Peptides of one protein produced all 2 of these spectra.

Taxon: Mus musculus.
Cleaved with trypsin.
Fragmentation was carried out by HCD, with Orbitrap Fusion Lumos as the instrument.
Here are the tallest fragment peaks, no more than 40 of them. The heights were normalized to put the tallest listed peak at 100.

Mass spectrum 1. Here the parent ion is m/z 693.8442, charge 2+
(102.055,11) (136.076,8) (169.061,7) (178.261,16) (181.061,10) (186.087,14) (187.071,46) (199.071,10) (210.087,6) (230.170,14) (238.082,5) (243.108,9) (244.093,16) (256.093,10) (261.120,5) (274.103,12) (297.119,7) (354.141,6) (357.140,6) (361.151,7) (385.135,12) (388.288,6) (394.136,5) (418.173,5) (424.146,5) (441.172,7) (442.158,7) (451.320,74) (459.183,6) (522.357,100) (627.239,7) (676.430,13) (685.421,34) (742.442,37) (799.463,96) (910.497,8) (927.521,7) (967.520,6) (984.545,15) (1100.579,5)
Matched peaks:
451.320  y1 +K(+304.21)
522.357  y2 +A
685.421  y3 +Y
742.442  y4 +G
799.463  y5 +G
927.521  y6 +Q
984.545  y7 +G
274.103  b3 +ESG
910.497  y6-NH3
967.520  y7-NH3
199.071  b2-H2O
256.093  b3-H2O
385.135  b4-H2O
442.158  b5-H2O
627.239  b7-H2O
102.055  a1
169.061  int GE-H2O
186.087  int GQ
187.071  int GE
243.108  int GQG
244.093  int GEG
136.076  imm(Y)
Proposed sequence: ESGEGQGGYAK(+304.21)
Probability correct: 0.99

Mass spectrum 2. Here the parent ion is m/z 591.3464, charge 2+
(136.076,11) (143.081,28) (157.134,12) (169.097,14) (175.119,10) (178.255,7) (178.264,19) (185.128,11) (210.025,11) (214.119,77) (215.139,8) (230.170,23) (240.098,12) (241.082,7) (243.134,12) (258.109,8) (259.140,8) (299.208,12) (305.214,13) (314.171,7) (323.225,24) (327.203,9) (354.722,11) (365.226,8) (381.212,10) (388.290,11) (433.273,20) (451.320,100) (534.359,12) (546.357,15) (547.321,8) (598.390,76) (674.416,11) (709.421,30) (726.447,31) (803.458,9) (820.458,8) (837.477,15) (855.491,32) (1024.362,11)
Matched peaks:
451.320  y1 +K(+304.21)
598.390  y2 +F
726.447  y3 +Q
855.491  y4 +E
143.081  b2 +AA
214.119  b3 +A
327.203  b4 +L
709.421  y3-NH3
837.477  y4-H2O
299.208  a4
157.134  int AL-CO
185.128  int AL
215.139  int LE-CO
240.098  int EQ-H2O
243.134  int LE
258.109  int EQ
314.171  int ALE
305.214  whole tag
Proposed sequence: AAALEQFK(+304.21)
Probability correct: 0.99

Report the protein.
NAD(P) transhydrogenase, mitochondrial (Nnt, Q61941).

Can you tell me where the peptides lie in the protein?
AAALEQFK (260-267), ESGEGQGGYAK (280-290).

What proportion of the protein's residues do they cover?
19 of 1086 amino acid residues (2%).